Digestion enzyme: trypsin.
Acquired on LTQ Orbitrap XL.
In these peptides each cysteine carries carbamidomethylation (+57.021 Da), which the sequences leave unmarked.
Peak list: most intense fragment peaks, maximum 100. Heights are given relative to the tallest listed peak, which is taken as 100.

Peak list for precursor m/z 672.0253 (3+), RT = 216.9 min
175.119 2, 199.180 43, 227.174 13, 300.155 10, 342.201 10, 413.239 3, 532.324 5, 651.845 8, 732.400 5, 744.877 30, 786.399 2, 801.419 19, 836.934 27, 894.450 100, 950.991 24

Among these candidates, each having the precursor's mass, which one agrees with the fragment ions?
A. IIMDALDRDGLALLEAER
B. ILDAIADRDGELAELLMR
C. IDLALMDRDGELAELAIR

Choice B, ILDAIADRDGELAELLMR.

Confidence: 99%
Explained peaks:
m/z 175.119: y1
m/z 532.324: y4
m/z 732.400: y6
m/z 651.845: y11++
m/z 744.877: y13++
m/z 801.419: y14++
m/z 836.934: y15++
m/z 894.450: y16++
m/z 950.991: y17++
m/z 227.174: b2
m/z 342.201: b3
m/z 413.239: b4
m/z 199.180: a2
m/z 300.155: internal-LDA